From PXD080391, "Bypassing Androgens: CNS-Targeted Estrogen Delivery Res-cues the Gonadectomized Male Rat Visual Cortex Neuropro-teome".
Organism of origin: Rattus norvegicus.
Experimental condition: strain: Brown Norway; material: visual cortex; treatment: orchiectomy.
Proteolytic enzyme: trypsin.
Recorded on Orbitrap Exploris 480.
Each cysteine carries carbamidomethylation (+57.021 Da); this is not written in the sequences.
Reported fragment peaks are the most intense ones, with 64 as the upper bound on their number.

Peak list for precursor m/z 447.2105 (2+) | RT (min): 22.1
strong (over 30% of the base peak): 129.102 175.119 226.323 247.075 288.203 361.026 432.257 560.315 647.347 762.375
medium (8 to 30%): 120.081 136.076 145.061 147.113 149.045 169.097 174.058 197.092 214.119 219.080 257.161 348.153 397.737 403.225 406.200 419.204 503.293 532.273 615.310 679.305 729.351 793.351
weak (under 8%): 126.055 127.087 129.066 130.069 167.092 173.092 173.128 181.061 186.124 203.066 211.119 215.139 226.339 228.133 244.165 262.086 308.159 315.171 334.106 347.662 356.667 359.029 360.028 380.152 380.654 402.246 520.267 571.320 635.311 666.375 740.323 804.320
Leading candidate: MDSGAGSIR, 99%
Modified residues: none | Molecular formula: C34H60N12O14S | Calculated mass: 892.4073 Da | Precursor error: -0.9 ppm | Explained intensity: 47% | Cleavages seen: 7 of 8 | Neutral mass: 892.406 Da | Specificity: one end was not made by the enzyme
Annotation: 647.347 = y_7, 762.375 = y_8, 175.119 = y_1, 288.203 = y_2, 560.315 = y_6, 432.257 = y_4, 247.075 = b_2, 219.080 = a_2, 503.293 = y_5, 145.061 = internal-SG, 334.106 = b_3, 203.066 = internal-DS, 315.171 = y_7-H2O++, 129.066 = internal-GA